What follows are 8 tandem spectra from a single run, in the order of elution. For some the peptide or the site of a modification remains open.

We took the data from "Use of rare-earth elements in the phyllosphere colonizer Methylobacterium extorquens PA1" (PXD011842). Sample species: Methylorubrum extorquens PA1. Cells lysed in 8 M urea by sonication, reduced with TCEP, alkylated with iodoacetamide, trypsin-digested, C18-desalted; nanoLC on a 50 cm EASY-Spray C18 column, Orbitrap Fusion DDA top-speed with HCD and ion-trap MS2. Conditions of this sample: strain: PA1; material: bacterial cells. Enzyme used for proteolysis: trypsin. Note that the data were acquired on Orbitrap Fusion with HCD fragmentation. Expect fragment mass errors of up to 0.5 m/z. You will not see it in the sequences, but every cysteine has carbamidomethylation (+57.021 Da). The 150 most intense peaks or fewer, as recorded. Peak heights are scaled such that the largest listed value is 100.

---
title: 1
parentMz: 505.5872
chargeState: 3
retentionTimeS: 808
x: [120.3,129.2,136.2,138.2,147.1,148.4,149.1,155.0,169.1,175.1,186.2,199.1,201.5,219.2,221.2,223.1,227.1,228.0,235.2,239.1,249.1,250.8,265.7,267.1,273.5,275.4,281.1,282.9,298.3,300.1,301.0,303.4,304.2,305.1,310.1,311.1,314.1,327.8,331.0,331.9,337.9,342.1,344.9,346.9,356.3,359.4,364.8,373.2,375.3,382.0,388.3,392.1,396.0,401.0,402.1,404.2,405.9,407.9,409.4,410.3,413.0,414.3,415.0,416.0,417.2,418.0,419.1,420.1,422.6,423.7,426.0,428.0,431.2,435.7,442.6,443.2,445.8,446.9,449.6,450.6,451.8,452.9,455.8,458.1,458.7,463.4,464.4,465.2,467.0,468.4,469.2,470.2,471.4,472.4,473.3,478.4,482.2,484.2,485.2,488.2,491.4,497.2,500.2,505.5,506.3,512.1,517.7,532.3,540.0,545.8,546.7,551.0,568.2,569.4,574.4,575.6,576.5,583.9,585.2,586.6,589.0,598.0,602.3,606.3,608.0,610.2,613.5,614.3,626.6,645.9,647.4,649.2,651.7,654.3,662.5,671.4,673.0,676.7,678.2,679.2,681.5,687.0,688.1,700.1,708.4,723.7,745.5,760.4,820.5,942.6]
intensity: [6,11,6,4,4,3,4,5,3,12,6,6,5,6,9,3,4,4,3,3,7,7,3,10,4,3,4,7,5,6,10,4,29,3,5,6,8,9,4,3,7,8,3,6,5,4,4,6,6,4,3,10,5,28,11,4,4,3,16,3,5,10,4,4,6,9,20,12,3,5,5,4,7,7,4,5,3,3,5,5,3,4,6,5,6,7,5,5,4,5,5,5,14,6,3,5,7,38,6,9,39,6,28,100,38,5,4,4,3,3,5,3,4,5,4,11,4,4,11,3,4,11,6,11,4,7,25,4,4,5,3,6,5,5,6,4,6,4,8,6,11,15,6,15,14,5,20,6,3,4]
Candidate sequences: unassigned

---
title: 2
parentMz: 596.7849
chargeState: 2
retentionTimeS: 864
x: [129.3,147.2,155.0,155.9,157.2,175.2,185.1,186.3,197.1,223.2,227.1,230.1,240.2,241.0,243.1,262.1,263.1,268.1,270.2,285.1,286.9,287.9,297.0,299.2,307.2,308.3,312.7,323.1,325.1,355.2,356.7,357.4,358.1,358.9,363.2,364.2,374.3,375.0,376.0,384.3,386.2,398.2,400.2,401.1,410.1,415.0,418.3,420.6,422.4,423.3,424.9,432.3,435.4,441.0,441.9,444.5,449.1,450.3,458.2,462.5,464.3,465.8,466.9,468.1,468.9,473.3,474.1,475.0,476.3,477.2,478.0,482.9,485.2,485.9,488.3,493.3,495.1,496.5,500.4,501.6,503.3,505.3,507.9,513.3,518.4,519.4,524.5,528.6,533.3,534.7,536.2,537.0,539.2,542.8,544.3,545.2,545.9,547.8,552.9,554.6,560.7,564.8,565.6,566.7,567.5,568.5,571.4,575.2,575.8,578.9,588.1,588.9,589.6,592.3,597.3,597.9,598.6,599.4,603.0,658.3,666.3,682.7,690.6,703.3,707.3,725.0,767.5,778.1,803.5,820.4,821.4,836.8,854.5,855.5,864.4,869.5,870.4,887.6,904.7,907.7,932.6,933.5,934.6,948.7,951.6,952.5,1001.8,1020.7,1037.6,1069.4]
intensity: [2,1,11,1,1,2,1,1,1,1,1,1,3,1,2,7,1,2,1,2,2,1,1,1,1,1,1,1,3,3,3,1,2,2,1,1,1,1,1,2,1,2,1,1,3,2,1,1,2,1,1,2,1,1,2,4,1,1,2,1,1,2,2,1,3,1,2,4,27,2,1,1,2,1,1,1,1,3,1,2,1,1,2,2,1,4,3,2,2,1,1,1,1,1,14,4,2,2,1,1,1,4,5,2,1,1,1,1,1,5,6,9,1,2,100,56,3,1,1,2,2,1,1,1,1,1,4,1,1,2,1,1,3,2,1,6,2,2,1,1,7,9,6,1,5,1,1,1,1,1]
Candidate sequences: not identified

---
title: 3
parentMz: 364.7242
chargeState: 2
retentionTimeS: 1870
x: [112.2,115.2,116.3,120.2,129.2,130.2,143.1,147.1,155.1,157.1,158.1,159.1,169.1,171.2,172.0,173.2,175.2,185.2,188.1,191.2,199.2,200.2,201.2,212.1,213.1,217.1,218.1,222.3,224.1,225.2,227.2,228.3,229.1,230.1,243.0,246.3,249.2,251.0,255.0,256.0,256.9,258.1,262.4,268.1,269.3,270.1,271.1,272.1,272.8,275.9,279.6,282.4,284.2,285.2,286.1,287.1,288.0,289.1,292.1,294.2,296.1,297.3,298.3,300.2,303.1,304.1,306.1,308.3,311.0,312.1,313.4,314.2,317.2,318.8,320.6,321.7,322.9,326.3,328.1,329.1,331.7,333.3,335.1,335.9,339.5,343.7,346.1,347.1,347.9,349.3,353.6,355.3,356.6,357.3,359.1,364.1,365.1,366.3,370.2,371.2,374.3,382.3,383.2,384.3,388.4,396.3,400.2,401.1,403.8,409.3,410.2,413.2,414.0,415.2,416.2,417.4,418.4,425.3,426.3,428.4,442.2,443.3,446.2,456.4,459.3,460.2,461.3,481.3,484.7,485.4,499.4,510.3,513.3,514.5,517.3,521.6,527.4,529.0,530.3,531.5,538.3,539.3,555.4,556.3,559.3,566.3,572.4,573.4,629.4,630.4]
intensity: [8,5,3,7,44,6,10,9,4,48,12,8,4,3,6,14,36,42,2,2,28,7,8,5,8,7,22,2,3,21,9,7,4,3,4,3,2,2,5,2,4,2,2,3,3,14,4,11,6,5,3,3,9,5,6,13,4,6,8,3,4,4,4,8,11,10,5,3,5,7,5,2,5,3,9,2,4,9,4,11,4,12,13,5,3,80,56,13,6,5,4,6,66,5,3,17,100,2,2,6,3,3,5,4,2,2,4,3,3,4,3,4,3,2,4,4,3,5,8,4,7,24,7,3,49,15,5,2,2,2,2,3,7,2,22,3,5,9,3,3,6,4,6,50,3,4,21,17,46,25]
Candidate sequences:
  VGLLGNR, probability 95%
Fragment annotation: 175.2 y1 +R; 346.1 y3 +GN; 459.3 y4 +L; 572.4 y5 +L; 629.4 y6 +G; 157.1 b2 +VG; 270.1 b3 +L; 555.4 y5-17; 129.2 a2; 460.2 y4+i; 630.4 y6+i

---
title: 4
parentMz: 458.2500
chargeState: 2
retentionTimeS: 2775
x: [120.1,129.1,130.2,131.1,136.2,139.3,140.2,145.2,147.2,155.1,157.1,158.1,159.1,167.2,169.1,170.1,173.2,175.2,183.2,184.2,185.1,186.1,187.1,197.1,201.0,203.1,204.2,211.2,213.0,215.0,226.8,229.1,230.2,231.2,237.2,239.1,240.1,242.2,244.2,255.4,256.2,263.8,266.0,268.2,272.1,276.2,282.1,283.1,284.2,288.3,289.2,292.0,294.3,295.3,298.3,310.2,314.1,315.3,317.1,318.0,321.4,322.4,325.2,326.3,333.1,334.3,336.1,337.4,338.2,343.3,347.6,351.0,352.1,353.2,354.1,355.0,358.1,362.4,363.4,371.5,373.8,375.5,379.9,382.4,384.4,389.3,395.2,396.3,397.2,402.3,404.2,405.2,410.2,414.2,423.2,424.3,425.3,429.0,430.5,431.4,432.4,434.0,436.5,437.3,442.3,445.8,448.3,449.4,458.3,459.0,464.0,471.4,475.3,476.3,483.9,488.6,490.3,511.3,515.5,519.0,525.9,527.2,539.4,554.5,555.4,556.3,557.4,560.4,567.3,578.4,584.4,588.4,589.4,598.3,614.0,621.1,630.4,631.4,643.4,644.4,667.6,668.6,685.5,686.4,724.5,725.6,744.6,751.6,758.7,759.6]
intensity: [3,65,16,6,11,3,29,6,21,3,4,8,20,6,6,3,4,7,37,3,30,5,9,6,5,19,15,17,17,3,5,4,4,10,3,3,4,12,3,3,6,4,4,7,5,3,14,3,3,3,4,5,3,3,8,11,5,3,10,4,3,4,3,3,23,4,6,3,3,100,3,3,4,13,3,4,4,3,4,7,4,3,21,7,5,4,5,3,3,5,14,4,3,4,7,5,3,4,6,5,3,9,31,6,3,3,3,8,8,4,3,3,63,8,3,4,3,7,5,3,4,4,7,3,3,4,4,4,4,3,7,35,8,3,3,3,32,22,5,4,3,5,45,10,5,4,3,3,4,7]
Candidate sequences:
  ETPLAAWK, probability 95%
Fragment annotation: 147.2 y1 +K; 333.1 y2 +W; 404.2 y3 +A; 475.3 y4 +A; 588.4 y5 +L; 685.5 y6 +P; 343.3 y6^2; 231.2 b2 +ET; 129.1 y1-18; 213.0 b2-18; 310.2 b3-18; 423.2 b4-18; 203.1 a2; 159.1 imm(W); 405.2 y3+i; 476.3 y4+i; 589.4 y5+i; 686.4 y6+i

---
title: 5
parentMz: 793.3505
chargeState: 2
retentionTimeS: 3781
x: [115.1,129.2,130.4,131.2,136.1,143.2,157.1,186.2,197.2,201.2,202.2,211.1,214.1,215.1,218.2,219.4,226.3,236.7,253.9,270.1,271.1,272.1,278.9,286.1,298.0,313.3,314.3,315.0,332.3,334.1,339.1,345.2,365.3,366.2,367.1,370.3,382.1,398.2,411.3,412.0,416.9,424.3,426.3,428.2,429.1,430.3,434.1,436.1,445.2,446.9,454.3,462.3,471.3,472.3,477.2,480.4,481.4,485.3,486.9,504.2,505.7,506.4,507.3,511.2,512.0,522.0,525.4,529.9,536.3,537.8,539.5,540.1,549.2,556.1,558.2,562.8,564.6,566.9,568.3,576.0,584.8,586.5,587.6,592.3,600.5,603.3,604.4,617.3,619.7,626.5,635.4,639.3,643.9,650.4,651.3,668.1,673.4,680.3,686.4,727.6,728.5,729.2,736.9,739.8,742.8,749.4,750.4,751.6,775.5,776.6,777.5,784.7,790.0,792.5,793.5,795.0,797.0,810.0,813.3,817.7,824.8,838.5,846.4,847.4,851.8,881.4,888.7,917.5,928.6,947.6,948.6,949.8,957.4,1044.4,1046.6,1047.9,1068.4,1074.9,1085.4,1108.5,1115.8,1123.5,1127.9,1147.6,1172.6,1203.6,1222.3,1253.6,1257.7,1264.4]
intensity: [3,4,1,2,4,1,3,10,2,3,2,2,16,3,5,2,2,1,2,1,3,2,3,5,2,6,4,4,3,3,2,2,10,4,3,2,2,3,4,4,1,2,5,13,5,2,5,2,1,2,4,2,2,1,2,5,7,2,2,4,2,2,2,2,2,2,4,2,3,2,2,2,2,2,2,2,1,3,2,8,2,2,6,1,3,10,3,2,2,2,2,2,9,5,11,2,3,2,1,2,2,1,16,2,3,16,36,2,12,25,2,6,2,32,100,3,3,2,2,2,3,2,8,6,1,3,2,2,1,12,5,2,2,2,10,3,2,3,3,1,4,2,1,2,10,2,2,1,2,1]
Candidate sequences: not identified

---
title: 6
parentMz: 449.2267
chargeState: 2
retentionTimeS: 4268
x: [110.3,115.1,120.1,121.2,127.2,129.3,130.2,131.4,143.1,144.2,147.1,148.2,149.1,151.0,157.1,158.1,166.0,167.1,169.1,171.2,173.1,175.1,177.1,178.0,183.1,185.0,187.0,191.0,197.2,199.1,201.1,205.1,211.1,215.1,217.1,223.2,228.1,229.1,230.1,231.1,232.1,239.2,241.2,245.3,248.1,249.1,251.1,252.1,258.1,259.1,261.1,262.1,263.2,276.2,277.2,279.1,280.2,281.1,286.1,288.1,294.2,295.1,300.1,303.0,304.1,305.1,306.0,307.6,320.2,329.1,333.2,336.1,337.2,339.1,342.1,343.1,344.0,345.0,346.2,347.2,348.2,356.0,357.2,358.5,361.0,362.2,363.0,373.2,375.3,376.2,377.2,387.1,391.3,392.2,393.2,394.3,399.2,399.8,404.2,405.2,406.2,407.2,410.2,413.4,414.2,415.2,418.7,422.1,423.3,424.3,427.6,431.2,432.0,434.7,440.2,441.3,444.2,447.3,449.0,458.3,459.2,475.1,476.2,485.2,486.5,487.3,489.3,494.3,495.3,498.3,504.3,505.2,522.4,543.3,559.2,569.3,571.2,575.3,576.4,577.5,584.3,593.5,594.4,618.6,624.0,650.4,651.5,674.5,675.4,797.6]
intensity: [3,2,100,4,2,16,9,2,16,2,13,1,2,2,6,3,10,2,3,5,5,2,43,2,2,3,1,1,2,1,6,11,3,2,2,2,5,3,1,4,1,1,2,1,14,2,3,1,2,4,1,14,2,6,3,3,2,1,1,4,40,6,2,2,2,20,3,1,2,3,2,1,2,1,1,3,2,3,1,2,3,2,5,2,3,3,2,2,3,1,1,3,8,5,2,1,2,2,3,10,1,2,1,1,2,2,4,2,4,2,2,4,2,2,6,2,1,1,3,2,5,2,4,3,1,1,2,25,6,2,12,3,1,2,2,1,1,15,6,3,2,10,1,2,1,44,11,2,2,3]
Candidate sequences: unidentified

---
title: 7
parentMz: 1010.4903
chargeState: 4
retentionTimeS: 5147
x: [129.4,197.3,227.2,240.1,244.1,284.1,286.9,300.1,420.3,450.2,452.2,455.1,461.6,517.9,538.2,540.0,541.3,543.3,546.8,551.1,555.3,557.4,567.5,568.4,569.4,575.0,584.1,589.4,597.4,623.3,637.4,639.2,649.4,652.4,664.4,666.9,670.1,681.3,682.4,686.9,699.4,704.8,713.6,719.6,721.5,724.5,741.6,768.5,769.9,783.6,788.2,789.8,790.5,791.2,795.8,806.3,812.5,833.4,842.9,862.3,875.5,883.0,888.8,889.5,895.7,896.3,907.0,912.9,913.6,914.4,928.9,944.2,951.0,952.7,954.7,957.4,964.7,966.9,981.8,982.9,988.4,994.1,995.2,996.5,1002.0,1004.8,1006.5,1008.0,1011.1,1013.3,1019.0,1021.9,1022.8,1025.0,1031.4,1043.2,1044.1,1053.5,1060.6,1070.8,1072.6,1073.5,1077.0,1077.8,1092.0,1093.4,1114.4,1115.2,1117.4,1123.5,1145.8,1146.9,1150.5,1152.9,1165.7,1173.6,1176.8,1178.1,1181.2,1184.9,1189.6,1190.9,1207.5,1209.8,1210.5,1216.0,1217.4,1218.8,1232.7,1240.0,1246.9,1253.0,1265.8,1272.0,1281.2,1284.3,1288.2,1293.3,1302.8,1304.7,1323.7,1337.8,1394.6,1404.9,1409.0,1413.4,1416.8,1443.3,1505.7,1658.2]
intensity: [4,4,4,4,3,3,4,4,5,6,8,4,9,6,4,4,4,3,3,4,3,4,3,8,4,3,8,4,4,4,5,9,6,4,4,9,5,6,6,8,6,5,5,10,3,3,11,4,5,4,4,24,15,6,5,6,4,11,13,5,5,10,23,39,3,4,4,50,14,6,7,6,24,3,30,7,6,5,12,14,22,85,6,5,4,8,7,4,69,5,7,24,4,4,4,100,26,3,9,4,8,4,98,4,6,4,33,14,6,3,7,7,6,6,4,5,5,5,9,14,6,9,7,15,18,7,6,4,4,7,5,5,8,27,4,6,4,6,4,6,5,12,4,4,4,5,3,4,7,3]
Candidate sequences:
  LLGEGNDLTFEDAPAEPLDEAMLRPPSRPFQPDGGMR, probability 85%
Fragment annotation: 420.3 y4; 1021.9 y18^2; 719.6 y19^3 +D; 789.8 y21^3 +PL; 888.8 y24^3 +PAE; 912.9 y25^3 +A; 951.0 y26^3 +D; 994.1 y27^3 +E; 1043.2 y28^3 +F; 1077.0 y29^3 +T; 1114.4 y30^3 +L; 1190.9 y32^3 +ND; 1209.8 y33^3 +G; 1272.0 y35^3 +GE; 227.2 b2 +LL; 284.1 b3 +G; 699.4 b7; 812.5 b8 +L; 913.6 b9 +T; 1060.6 b10 +F; 1189.6 b11 +E; 1304.7 b12 +D; 914.4 b9+i

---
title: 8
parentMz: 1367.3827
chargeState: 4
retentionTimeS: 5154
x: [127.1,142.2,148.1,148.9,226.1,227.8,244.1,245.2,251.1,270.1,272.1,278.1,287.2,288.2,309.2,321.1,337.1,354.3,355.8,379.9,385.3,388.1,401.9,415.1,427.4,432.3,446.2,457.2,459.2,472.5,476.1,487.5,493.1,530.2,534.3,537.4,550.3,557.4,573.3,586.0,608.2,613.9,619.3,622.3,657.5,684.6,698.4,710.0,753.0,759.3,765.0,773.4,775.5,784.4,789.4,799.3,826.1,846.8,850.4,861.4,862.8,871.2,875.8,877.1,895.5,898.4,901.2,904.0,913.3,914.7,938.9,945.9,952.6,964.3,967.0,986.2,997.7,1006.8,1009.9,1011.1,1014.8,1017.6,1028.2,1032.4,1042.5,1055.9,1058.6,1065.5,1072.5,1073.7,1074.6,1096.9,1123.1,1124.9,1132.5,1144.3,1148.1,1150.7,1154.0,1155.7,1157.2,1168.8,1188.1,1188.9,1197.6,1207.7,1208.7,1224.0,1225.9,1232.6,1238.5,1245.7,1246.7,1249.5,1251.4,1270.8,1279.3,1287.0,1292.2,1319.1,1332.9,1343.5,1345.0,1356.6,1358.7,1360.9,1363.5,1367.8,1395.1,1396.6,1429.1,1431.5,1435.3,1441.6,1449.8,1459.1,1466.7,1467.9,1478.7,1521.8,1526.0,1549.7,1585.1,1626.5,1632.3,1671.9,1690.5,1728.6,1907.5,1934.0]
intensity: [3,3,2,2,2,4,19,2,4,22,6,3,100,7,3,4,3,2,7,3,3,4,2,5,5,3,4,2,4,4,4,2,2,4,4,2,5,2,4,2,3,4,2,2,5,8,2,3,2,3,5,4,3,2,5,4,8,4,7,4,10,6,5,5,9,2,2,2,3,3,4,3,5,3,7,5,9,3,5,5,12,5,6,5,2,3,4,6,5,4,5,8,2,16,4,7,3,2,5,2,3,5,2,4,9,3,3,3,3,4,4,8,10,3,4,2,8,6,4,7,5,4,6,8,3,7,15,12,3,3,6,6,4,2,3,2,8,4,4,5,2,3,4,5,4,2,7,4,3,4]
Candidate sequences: unknown